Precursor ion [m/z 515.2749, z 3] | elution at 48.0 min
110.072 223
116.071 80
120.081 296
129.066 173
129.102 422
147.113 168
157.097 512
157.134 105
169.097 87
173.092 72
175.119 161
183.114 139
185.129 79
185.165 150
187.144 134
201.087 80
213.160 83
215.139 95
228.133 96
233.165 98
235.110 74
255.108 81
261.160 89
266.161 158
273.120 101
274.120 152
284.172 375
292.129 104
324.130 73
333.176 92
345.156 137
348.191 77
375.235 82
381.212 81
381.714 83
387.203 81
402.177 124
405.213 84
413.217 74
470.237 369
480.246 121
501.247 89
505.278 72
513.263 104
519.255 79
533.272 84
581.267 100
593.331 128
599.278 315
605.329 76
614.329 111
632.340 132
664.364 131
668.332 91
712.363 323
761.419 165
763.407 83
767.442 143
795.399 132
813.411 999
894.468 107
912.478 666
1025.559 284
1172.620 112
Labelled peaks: y1 +K 147.11; y2 +H 284.17; y3 +E 413.22; y4 +G 470.24; y5 +E 599.28; y6 +L 712.36; y7 +T 813.41; y8 +V 912.48; y9 +L 1025.56; b2 +VG 157.10; b3 +A 228.13; b6 +GSF 519.26; b7 +L 632.34; y2-H2O 266.16; y5-H2O 581.27; y7-H2O 795.40; y8-H2O 894.47; b6-H2O 501.25; b7-H2O 614.33; a2 129.10; int GA 129.07; int LV-CO 185.17; int TL-CO 187.14; int LV 213.16; int TL 215.14; int FL-CO 233.17; int SF 235.11; int FL 261.16; int GAGS 273.12; int GSF-H2O 274.12; int GSF 292.13; int GEH 324.13; int SFL 348.19; int GSFL 405.21; imm(H) 110.07; imm(F) 120.08
Best candidate: VGAGSFLVTLEGEHK (confidence 0.99)
Modified residues: none | Chemical formula: C69H110N18O22 | Mass error: -0.9 ppm | Organism: Frankia alni | Measured neutral mass: 1542.803 Da | Stretches of unproven order: V1-G2, G4-F6

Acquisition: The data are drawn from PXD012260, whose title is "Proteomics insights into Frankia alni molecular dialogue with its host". The material is from Frankia alni ACN14a. Experimental condition: strain: ACN14a. Digested with trypsin. MS instrument: Q Exactive.